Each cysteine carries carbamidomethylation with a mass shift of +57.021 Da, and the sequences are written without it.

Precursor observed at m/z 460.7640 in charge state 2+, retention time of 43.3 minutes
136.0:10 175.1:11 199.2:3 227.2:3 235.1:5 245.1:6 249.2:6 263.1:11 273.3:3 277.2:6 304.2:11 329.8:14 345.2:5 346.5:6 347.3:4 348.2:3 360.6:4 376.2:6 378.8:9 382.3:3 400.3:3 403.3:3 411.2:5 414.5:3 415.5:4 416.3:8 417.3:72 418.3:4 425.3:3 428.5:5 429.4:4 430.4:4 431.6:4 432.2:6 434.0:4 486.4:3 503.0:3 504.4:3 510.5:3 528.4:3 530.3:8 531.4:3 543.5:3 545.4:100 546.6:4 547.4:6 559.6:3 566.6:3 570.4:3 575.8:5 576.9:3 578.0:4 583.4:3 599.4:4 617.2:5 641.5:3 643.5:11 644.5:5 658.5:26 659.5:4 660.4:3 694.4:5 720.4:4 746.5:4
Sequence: [+27.9949]-AYLKLER
Confidence in the match: fairly confident, 85%
Modified residues: formylation on the N-terminus
Formula: C42H69N11O12
Calculated monoisotopic mass: 919.5127 Da
Error: +0.8 ppm
Share of listed intensity explained: 60%
Precursor neutral mass: 919.513 Da
Order not shown by the fragments: A1-Y2
Fragment matches: y1 175.1, y2 304.2, y3 417.3, y4 545.4, y5 658.5, y5++ 329.8, b2 263.1, b3 376.2, b6 746.5, b2-H2O 245.1, b4-H2O 486.4, b5-H2O 599.4, a2 235.1, imm Y 136.0, y3 iso1 418.3, y4 iso1 546.6, y5 iso1 659.5

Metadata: The study's record names Mus musculus and Rattus norvegicus. Conditions of this sample: material: brain membrane fraction; treatment: affinity purification with anti-NRX1-3; method: Orbitrap Elite, CID top10. The peptides come from proteins digested with trypsin. The peptide ions were fragmented by CID. Fragments were measured at unit resolution, so match them within 0.5 m/z.